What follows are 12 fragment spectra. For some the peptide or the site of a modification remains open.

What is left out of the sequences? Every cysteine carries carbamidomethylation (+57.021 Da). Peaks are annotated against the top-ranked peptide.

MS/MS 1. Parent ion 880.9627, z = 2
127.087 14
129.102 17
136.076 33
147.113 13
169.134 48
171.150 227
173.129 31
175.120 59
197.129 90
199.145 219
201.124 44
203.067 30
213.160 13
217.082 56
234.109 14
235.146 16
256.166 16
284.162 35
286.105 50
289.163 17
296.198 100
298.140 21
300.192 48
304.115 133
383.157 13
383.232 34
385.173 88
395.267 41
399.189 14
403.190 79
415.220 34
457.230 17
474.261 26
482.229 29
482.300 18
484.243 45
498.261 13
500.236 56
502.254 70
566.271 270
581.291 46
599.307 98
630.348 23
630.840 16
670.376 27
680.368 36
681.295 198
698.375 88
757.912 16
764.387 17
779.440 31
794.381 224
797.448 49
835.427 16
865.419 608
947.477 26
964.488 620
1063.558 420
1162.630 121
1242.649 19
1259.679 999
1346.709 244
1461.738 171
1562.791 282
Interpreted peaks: {"y1": 175.12, "y2": 289.16, "y4": 566.27, "y5": 681.30, "y6": 794.38, "y7": 865.42, "y8": 964.49, "y9": 1063.56, "y10": 1162.63, "y11": 1259.68, "y11++": 630.35, "y12": 1346.71, "y13": 1461.74, "y14": 1562.79, "b2": 199.15, "b3": 300.19, "b4": 415.22, "b5": 502.25, "b6": 599.31, "b7": 698.38, "b8": 797.45, "y11-NH3": 1242.65, "b5-H2O": 484.24, "b6-H2O": 581.29, "b7-H2O": 680.37, "b8-H2O": 779.44, "a2": 171.15, "a5": 474.26, "a7": 670.38, "int. PV-CO": 169.13, "int. VT-CO": 173.13, "int. PV": 197.13, "int. VT": 201.12, "int. DS": 203.07, "int. TD": 217.08, "int. SPV": 284.16, "int. TDS-H2O": 286.11, "int. PVV": 296.20, "int. TDS": 304.12, "int. SPVV": 383.23, "int. PVVV": 395.27, "int. DSPV": 399.19, "int. VTDS": 403.19, "Imm-Y": 136.08, "y11++ isotope": 630.84}
Peptide call: VVTDSPVVVALDYNNR, 0.99
Intensity explained: 93% | Cleavages seen: 13 of 15 | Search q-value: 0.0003 | Species: Enterobacter cloacae | Measured neutral mass: 1759.911 Da

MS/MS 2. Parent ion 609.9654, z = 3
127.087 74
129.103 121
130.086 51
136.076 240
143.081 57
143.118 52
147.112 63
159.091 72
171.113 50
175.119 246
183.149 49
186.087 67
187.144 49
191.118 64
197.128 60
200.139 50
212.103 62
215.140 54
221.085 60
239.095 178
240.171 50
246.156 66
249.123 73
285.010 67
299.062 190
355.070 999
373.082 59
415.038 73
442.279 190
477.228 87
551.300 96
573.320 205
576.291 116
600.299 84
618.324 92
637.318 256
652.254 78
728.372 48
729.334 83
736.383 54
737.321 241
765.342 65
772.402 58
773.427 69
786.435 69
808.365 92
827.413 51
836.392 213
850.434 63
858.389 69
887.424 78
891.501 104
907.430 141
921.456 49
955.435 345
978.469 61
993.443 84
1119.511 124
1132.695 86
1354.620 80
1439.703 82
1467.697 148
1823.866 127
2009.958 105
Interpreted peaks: {"y1": 175.12, "y5": 637.32, "y6": 736.38, "y7": 850.43, "y8": 921.46, "b8": 737.32, "b9": 836.39, "b10": 907.43, "b11": 978.47, "y5-CH4SO": 573.32, "y7-CH4SO": 786.44}
Peptide call: GEAAHEAAVAANVAM(+15.99)LMR, 0.50; alternatively GEAAHEAAVAANVAMLM(+15.99)R, 0.40
Localization is not certain.
Species: Enterobacter cloacae | Measured neutral mass: 1826.874 Da

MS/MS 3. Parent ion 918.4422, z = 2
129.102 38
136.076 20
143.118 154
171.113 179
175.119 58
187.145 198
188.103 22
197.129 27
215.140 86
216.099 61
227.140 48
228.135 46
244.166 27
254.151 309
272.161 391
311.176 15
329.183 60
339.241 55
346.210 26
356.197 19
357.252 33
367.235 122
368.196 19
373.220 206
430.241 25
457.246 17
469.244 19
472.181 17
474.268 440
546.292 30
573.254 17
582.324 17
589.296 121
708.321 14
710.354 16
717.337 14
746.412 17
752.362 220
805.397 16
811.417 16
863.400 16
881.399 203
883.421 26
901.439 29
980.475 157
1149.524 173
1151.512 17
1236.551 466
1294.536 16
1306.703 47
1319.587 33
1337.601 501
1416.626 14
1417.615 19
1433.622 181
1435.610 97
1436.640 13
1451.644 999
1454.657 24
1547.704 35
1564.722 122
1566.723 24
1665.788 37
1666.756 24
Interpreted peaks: {"y1": 175.12, "y14": 1665.79, "b2": 171.11, "b3": 272.16, "b14": 1564.72, "y8-H2O++": 472.18, "b3-H2O": 254.15, "b14-NH3": 1547.70, "a2": 143.12, "a3": 244.17, "int. LQS-H2O": 311.18, "int. LQS": 329.18}
Peptide call: AVTFKLQSEDDQSDPR, 0.90
Intensity explained: 22% | Cleavages seen: 4 of 15 | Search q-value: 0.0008 | Measured neutral mass: 1834.870 Da

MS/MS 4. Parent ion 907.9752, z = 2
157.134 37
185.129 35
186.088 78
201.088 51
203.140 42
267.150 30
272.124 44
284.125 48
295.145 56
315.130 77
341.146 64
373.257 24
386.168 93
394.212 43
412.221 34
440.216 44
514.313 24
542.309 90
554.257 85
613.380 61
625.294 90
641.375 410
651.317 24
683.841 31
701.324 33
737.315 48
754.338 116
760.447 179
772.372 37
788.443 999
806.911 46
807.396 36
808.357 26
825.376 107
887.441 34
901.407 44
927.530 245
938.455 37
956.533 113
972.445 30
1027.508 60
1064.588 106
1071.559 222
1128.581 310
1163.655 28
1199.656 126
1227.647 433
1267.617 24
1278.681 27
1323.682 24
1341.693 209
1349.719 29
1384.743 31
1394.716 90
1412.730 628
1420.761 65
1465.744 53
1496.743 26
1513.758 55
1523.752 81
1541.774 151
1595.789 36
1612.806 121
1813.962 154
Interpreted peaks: {"y2": 203.14, "y11": 1027.51, "b5": 542.31, "b6": 641.38, "b7": 788.44, "b9": 956.53, "b10": 1071.56, "b11": 1128.58, "b12": 1227.65, "b13": 1341.69, "b14": 1412.73, "b15": 1541.77, "b16": 1612.81, "b16++": 806.91, "y2-H2O": 185.13, "y16-NH3": 1513.76, "b13-H2O": 1323.68, "b14-H2O": 1394.72, "b15-H2O": 1523.75, "b16-NH3": 1595.79, "a5": 514.31, "a6": 613.38, "a7": 760.45, "a12": 1199.66, "a14": 1384.74, "int. NA": 186.09, "int. AE": 201.09, "int. DGV": 272.12, "int. PAD": 284.13, "int. NAE": 315.13, "int. PADG": 341.15, "int. DGVN": 386.17, "int. PADGV": 440.22, "int. PADGVN": 554.26}
Peptide call: RQTGVVFPADGVNAEAIA, 0.99
Intensity explained: 75% | Cleavages seen: 11 of 17 | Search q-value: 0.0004 | Species: Enterobacter cloacae | Measured neutral mass: 1813.936 Da

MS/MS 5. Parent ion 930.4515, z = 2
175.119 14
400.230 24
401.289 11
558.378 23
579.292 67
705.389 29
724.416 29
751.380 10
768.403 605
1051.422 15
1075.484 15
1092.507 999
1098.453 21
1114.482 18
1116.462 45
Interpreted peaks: {"y1": 175.12}
Peptide call: (+42.01)-MSNTHLHNDVLFPHR, 0.60
Measured neutral mass: 1858.888 Da

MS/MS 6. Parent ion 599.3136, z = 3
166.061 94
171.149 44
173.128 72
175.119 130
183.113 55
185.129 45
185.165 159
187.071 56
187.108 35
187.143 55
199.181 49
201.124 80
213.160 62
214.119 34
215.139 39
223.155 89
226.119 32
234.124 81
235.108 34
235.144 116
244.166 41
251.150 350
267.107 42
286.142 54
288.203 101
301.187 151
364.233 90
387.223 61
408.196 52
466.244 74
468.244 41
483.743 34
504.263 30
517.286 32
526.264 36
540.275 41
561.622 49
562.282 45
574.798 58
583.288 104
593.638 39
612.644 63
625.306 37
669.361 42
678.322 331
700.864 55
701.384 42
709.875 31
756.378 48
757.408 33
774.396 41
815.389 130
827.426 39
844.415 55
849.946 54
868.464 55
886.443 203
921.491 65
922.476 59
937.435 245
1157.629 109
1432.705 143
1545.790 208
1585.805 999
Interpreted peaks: {"y1": 175.12, "y4": 466.24, "y6": 678.32, "y7": 815.39, "y7++": 408.20, "y8": 886.44, "y13": 1432.71, "y14": 1545.79, "y15+++": 561.62, "b2": 251.15, "b3": 364.23, "a2": 223.16, "parent-NH3+++": 593.64}
Peptide call: LHIAINTFAHPDGYAR, 0.90
Intensity explained: 32% | Cleavages seen: 8 of 15 | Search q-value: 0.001 | Measured neutral mass: 1794.919 Da

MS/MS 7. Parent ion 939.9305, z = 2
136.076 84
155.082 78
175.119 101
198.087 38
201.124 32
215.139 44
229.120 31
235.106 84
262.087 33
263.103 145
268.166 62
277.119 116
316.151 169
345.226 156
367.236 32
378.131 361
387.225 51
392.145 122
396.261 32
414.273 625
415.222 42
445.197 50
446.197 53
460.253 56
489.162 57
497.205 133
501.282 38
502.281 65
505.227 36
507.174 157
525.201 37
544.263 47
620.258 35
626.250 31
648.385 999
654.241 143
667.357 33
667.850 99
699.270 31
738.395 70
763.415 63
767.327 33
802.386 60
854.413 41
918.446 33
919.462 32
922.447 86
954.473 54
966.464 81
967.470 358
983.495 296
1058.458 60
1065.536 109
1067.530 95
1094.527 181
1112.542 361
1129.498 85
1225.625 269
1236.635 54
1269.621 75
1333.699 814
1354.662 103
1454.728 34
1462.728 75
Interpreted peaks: {"y4": 414.27, "y6": 648.39, "y7": 763.42, "y9": 983.50, "y10": 1112.54, "y11": 1225.63, "y12": 1354.66, "b2": 263.10, "b3": 378.13, "b4": 525.20, "b5": 654.24, "b6": 767.33, "y4-H2O": 396.26, "y9-NH3": 966.46, "y10-H2O": 1094.53, "a2": 235.11, "a4": 497.21, "a5": 626.25, "int. PG": 155.08, "int. PGI": 268.17, "int. FE": 277.12, "int. DFE": 392.15, "int. PHPGI": 502.28, "int. DFEI": 505.23, "int. DDFE": 507.17, "Imm-Y": 136.08}
Peptide call: FDDFEIEGYDPHPGIK, 0.99
Intensity explained: 58% | Cleavages seen: 9 of 15 | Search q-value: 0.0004 | Species: Enterobacter cloacae | Measured neutral mass: 1877.846 Da

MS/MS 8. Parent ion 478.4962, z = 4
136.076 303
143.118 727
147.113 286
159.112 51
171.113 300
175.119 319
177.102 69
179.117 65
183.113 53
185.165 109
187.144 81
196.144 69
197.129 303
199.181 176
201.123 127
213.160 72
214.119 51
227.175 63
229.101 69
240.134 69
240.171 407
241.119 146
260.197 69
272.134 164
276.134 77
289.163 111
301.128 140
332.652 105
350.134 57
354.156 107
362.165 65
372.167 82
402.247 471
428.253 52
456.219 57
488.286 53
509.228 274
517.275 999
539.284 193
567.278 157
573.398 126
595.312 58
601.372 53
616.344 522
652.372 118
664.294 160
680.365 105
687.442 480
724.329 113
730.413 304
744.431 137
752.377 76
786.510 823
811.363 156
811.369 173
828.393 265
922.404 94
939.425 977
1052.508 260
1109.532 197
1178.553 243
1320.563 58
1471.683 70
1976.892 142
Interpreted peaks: {"y1": 175.12, "y2": 289.16, "y3": 402.25, "y4": 517.28, "y5": 616.34, "b5": 664.29, "b5++": 332.65, "b6": 811.36, "b7": 939.43, "b8": 1052.51, "b9": 1109.53, "y2-NH3": 272.13, "b7-NH3": 922.40, "b10-H2O": 1178.55}
Peptide call: NHHFQFQLGSVVDINR, 0.99
Intensity explained: 37% | Cleavages seen: 10 of 15 | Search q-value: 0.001 | Measured neutral mass: 1909.956 Da

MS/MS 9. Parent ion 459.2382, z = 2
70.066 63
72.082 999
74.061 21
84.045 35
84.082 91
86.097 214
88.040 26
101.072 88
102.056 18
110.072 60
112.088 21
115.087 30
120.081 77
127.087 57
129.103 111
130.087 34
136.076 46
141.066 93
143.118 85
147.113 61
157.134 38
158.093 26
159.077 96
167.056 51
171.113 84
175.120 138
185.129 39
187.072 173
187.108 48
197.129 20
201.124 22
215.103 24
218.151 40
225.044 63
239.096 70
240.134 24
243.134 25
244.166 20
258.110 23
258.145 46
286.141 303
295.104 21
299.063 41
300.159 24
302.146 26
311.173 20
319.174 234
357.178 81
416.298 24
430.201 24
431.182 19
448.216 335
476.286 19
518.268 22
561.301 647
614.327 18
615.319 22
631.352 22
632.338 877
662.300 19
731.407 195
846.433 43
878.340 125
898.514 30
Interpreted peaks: {"y1": 175.12, "y3": 319.17, "y4": 448.22, "y5": 561.30, "y6": 632.34, "y7": 731.41, "y8": 846.43, "b2": 187.07, "b3": 286.14, "b4": 357.18, "y1-NH3": 158.09, "y3-NH3": 302.15, "y4-H2O": 430.20, "y6-H2O": 614.33, "a2": 159.08, "a3": 258.15, "int. VA-CO": 143.12, "int. AL-CO": 157.13, "int. VA": 171.11, "int. AL": 185.13, "int. DV-CO": 187.11, "int. DV": 215.10, "int. LE": 243.13, "int. LEG": 300.16, "Imm-V": 72.08, "Imm-E-H2O": 84.05, "Imm-L/I": 86.10, "Imm-D": 88.04, "Imm-E": 102.06, "Imm-R-NH3": 112.09}
Peptide call: ADVALEGSR, 0.99
Intensity explained: 76% | Cleavages seen: 7 of 8 | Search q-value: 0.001 | Species: Enterobacter cloacae | Measured neutral mass: 916.462 Da

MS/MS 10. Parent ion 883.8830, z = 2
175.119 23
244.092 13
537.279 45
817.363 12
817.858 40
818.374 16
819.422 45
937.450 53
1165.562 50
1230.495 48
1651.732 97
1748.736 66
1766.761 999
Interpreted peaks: {"y1": 175.12, "y4": 537.28, "y7": 937.45, "y9": 1165.56, "y13": 1651.73, "b2": 244.09, "b10": 1230.50, "y13-H2O++": 817.36, "y13-NH3++": 817.86, "parent": 1766.76, "y13-NH3++ isotope": 818.37}
Peptide call: DQNEDIDREDYAQR, 0.90
Intensity explained: 93% | Cleavages seen: 6 of 13 | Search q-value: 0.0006 | Species: Enterobacter cloacae | Measured neutral mass: 1765.751 Da

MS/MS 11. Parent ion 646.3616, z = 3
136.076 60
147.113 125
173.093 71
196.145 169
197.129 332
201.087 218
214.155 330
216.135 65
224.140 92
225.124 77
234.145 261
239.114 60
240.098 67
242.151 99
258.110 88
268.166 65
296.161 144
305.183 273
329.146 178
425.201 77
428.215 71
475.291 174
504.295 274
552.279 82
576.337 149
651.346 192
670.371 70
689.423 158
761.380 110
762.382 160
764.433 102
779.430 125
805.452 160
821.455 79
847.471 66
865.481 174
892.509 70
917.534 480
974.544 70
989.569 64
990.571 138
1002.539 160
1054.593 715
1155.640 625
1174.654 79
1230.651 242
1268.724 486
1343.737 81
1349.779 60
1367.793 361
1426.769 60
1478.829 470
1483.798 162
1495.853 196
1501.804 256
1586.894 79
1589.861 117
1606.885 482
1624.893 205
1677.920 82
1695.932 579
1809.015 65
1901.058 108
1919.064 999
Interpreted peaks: {"y1": 147.11, "y2": 234.15, "y3": 305.18, "y5": 475.29, "y6": 576.34, "y7": 689.42, "y9": 917.53, "y10": 1054.59, "y11": 1155.64, "y12": 1268.72, "y13": 1367.79, "y14": 1495.85, "y15": 1624.89, "y16": 1695.93, "y17": 1809.02, "b2": 242.15, "y2-H2O": 216.14, "y13-H2O": 1349.78, "y14-NH3": 1478.83, "y15-H2O": 1606.89, "y16-H2O": 1677.92, "b2-H2O": 224.14, "b2-NH3": 225.12, "b3-NH3": 296.16, "b4-NH3": 425.20, "b5-H2O": 552.28, "b6-H2O": 651.35, "b7-H2O": 764.43, "b8-H2O": 865.48, "b9-H2O": 1002.54, "b11-H2O": 1230.65, "b12-H2O": 1343.74, "b14-H2O": 1501.80, "a2": 214.16, "int. AE-CO": 173.09, "int. AE": 201.09, "int. TH": 239.11, "int. EQ-H2O": 240.10, "int. EQ": 258.11, "int. AEQ": 329.15, "int. AEQV": 428.22}
Peptide call: QLAEQVLTHLDLTGIASK, 0.99
Intensity explained: 71% | Cleavages seen: 15 of 17 | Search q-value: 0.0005 | Species: Enterobacter cloacae | Measured neutral mass: 1936.063 Da

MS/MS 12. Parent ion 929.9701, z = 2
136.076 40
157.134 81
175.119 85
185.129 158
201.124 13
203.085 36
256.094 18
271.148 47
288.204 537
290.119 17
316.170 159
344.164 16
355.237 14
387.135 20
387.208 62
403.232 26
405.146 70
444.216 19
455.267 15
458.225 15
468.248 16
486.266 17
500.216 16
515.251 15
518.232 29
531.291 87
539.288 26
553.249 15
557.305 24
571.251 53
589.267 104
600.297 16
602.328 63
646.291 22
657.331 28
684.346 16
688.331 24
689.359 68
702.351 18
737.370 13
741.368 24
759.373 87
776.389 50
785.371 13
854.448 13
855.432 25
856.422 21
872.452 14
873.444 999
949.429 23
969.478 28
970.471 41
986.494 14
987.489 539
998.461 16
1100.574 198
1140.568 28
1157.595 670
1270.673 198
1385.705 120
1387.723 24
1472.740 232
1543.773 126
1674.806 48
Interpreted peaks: {"y1": 175.12, "y2": 288.20, "y3": 403.23, "y5": 531.29, "y6": 602.33, "y7": 689.36, "y8": 776.39, "y9": 873.44, "y10": 987.49, "y11": 1100.57, "y12": 1157.60, "y13": 1270.67, "y15": 1472.74, "y16": 1543.77, "y17": 1674.81, "b2": 185.13, "b3": 316.17, "b4": 387.21, "b6": 589.27, "b7": 702.35, "b8": 759.37, "b9": 872.45, "b10": 986.49, "y9-H2O": 855.43, "y9-NH3": 856.42, "y10-NH3": 970.47, "y12-NH3": 1140.57, "b6-H2O": 571.25, "b7-H2O": 684.35, "b8-H2O": 741.37, "b9-H2O": 854.45, "b10-NH3": 969.48, "a2": 157.13, "int. MA": 203.09, "int. MAS": 290.12, "int. MASD": 405.15}
Peptide call: AIMASDLGLNPSSAGADIR, 0.99
Intensity explained: 88% | Cleavages seen: 15 of 18 | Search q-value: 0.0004 | Species: Enterobacter cloacae | Measured neutral mass: 1857.926 Da

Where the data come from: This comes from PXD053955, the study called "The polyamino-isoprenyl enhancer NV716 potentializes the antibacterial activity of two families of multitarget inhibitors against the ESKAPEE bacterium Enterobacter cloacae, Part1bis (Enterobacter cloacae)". Source organism: Enterobacter cloacae. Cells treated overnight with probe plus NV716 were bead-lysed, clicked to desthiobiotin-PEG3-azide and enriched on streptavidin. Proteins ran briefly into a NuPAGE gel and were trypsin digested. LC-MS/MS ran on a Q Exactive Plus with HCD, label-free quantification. Proteins were proteolysed with trypsin. Acquired on Q Exactive Plus. These are deconvoluted peaks, so an ion of higher charge, the precursor included, can appear at its 1+ m/z.